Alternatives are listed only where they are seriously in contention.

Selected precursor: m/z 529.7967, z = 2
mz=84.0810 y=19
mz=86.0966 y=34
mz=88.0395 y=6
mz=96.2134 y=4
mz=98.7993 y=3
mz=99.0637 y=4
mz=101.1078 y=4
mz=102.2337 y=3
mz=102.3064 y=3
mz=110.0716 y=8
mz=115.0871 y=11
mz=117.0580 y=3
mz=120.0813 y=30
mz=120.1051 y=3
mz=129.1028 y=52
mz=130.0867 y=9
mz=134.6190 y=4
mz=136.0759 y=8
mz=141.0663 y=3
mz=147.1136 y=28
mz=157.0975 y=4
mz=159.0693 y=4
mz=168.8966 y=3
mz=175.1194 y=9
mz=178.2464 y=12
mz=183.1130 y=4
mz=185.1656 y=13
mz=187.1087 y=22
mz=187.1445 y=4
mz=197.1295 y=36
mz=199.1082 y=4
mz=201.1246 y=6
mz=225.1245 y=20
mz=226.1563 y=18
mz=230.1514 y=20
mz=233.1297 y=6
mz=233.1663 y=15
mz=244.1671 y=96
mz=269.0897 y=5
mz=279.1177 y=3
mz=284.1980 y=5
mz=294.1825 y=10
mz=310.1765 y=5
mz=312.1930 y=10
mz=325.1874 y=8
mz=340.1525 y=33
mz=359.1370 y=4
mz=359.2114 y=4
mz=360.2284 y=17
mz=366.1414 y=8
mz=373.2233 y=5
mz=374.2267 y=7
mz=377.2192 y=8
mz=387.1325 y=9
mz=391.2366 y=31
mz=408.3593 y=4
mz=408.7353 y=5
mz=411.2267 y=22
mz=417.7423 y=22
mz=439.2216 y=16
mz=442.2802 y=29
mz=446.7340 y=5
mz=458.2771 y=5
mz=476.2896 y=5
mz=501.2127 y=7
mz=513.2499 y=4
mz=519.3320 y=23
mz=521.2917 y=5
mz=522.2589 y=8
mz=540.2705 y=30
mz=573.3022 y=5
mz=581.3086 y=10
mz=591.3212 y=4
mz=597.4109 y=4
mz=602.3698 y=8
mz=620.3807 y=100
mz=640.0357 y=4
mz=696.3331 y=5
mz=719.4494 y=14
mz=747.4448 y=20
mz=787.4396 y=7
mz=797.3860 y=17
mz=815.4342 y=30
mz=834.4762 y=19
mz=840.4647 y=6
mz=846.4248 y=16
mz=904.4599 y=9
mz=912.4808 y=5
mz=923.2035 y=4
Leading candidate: [Glu->pyro-Glu]-ELDVTKFPK (75%) or other (25%)
Measured neutral mass: 1057.579 Da
Assigned peaks:
mz,ion
147.1136,y1
244.1671,y2
391.2366,y3
519.3320,y4
620.3807,y5
719.4494,y6
360.2284,y6(2+)
834.4762,y7
417.7423,y7(2+)
225.1245,b2
340.1525,b3
439.2216,b4
540.2705,b5
815.4342,b7
912.4808,b8
129.1028,y1-18
130.0867,y1-17
226.1563,y2-18
373.2233,y3-18
602.3698,y5-18
408.7353,y7-18(2+)
522.2589,b5-18
197.1295,a2
411.2267,a4
787.4396,a7
521.2917,precursor-17(2+)
183.1130,int VT-18
201.1246,int VT
230.1514,int TK
359.2114,int TKF-18
377.2192,int TKF
476.2896,int VTKF
84.0810,imm(K-17)
86.0966,imm(L/I)
88.0395,imm(D)
101.1078,imm(K)
120.0813,imm(F)

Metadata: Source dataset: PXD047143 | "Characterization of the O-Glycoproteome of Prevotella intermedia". The biological source of the sample is Prevotella intermedia ATCC 25611 = DSM 20706. Sample details: strain: ATCC 25611. Proteins were proteolysed with trypsin. Run on Orbitrap Fusion Lumos.